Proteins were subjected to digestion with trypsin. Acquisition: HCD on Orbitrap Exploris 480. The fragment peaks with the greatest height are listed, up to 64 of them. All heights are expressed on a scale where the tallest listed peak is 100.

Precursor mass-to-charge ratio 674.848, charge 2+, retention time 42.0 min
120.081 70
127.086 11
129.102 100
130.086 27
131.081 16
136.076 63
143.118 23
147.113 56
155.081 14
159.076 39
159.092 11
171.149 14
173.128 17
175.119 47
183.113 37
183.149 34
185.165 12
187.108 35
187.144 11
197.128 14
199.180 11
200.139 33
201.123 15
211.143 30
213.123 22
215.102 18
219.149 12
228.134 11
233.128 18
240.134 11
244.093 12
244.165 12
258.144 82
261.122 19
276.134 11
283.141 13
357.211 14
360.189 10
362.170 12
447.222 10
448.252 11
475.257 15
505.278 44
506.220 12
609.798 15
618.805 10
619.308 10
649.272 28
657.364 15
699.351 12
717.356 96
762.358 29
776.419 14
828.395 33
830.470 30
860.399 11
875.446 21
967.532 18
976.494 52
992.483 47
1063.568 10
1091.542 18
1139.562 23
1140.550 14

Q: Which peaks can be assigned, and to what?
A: 147.113 y1 +K, 448.252 y4 +PGF, 505.278 y5 +G, 717.356 y7 +PD, 992.483 y9 +FQ, 1091.542 y10 +V, 159.076 b2 +SA, 258.144 b3 +V, 357.211 b4 +V, 129.102 y1-H2O, 130.086 y1-NH3, 699.351 y7-H2O, 828.395 y8-NH3, 240.134 b3-H2O, 131.081 a2, 120.081 immonium F

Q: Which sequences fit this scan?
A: SAVVFQPDGPGFK
ID confidence: secure, 99%

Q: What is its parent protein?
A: Amine oxidase [copper-containing] alpha 2, peroxisomal (CuAOalpha2, F4IAX0), residues 242 to 254; it is shared, with other genes numbering 4.

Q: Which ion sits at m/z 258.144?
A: Peak at m/z 258.144, assigned b3: the first 3 residues (SAV), charge 1+.